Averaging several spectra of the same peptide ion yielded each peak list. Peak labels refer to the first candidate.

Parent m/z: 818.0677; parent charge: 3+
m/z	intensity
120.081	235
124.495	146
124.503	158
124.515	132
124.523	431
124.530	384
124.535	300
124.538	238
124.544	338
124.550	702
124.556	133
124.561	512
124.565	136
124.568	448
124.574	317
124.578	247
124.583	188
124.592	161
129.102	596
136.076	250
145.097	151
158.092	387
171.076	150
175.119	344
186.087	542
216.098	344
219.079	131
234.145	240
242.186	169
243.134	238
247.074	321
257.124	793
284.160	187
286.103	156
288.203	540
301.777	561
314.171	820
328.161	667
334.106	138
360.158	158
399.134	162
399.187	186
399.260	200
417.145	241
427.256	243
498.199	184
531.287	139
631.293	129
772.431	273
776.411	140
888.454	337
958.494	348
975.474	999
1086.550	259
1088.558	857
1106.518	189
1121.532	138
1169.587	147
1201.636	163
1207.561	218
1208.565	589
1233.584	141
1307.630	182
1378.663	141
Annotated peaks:
ion	m/z
y1 +R	175.119
y2 +L	288.203
y4 +QD	531.287
y6 +LQ	772.431
y8 +AD	958.494
y9 +Q	1086.550
y10 +M(+15.99)	1233.584
b2 +TN	216.098
b11	1106.518
y1-NH3	158.092
y10-CH4SO	1169.587
Best candidate: TNIDPHGTAQALM(+15.99)QADLQQDLR
Confidence in the match: 90%
Other contenders: none in contention
Modified residues: oxidation on M13; Formula: C101H166N32O37S; Calculated monoisotopic mass: 2451.1812 Da; Explained intensity: 16%; Bonds covered: 9 of 21; Organism: Escherichia coli; Residues the ladder does not order: T1-N2, I3-A11, A15-D16, L17-Q18, Q19-D20

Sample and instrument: The sample originates from Escherichia coli. Fragmentation mode: HCD.